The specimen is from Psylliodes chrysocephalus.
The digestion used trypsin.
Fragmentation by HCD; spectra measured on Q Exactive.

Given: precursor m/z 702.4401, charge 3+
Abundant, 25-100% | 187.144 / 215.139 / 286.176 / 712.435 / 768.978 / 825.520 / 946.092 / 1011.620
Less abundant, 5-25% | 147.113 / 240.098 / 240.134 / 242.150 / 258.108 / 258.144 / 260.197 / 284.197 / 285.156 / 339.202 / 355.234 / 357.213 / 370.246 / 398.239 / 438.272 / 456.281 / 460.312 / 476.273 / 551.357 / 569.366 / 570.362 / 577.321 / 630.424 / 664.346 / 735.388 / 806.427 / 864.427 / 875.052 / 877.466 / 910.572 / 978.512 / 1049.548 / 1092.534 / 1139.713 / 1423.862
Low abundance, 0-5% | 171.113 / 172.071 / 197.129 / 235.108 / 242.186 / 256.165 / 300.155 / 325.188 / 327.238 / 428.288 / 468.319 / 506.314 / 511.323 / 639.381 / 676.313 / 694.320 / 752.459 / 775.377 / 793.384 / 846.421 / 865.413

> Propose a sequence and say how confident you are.
TLAAVLLGNIKPNAVGLSLIK 99%

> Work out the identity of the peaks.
{"y1": 147.11, "int(AV)": 171.11, "int(GN)": 172.07, "y3^2": 187.14, "b2-H2O": 197.13, "b2": 215.14, "int(GLS-H2O)": 240.13, "int(AAV)": 242.15, "y2-H2O": 242.19, "int(LAA)": 256.17, "int(GLS)": 258.14, "y2": 260.20, "int(AVL)": 284.20, "int(LGN)": 285.16, "b3": 286.18, "b4-H2O": 339.20, "int(LAAV)": 355.23, "b4": 357.21, "int(LLGN)": 398.24, "a5": 428.29, "b5-H2O": 438.27, "b5": 456.28, "y4": 460.31, "y10^2": 506.31, "b6-H2O": 551.36, "b6": 569.37, "y11^2": 570.36, "y6": 630.42, "y14^2": 712.44, "y15^2": 768.98, "y16^2": 825.52, "y17^2": 875.05, "y18^2": 910.57, "y19^2": 946.09, "y10": 1011.62, "y11": 1139.71, "y14": 1423.86}

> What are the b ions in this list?
b2, b3, b4, b5 and b6.

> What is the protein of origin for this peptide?
Glycerol-3-phosphate dehydrogenase [NAD(+)] (PSYICH_LOCUS12069, A0A9P0GG49), residues 170 to 190.